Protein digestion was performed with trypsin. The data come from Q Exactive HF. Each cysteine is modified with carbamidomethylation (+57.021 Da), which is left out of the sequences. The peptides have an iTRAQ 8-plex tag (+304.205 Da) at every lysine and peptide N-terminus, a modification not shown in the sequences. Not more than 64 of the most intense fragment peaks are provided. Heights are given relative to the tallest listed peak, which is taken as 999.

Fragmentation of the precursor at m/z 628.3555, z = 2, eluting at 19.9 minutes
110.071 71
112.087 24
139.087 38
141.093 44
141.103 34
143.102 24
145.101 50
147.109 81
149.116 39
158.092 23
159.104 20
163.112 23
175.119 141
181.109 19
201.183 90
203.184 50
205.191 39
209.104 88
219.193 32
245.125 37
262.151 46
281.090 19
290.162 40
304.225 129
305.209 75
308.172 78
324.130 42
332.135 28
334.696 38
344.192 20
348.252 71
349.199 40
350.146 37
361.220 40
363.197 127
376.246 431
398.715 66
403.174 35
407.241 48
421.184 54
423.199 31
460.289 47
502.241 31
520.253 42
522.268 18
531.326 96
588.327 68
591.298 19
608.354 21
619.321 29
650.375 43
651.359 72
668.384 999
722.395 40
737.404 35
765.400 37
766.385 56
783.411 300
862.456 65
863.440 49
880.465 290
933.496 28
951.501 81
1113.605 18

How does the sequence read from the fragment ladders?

Neutral mass 1254.696 Da (precursor m/z 628.3555, 2+).

The y series is read from the C-terminus and starts from water plus a proton (19.018):
y1 175.119: +156.101 = R
y2 262.151: +87.032 = S
y3 361.220: +99.069 = V
y4 460.289: +99.069 = V
y5 531.326: +71.037 = A
y6 668.384: +137.058 = H
y7 783.411: +115.027 = a mass that would fit D
y8 880.465: +97.054 = P
From the final y ion to the full peptide (MH+): 375.24 = A with the terminal +304.21

b ions read from the N-terminal end; the starting point is a proton (1.007):
b1 376.246: +375.239 = A with the terminal +304.21
b3 588.327: +212.081 = perhaps D + P (order unknown)

Putting the steps together: AP[gap 115.027]HAVVSR. This is not a full sequence.

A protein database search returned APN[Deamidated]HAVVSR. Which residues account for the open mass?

115.027 = N[Deamidated] (calculated 115.027)
Whole peptide: calculated 1254.699 Da, measured 1254.696.

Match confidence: very high, 99%
Identified fragments: {"y1": 175.12, "y2": 262.15, "y3": 361.22, "y4": 460.29, "y5": 531.33, "y6": 668.38, "y6^2": 334.70, "y7": 783.41, "y8": 880.47, "b1": 376.25, "b3": 588.33, "b4^2": 363.20, "b5^2": 398.72, "y1-NH3": 158.09, "y2-NH3": 245.13, "y3-NH3": 344.19, "y6-H2O": 650.38, "y6-NH3": 651.36, "y7-H2O": 765.40, "y7-NH3": 766.39, "y8-H2O": 862.46, "y8-NH3": 863.44, "a1": 348.25, "int HA-CO": 181.11, "int HA": 209.10, "int HAV": 308.17, "int N[Deamidated]HA": 324.13, "int PN[Deamidated]H": 350.15, "int HAVV": 407.24, "int PN[Deamidated]HA": 421.18, "int N[Deamidated]HAV": 423.20, "int PN[Deamidated]HAV": 520.25, "int PN[Deamidated]HAVV": 619.32, "immonium H": 110.07, "immonium R-NH3": 112.09}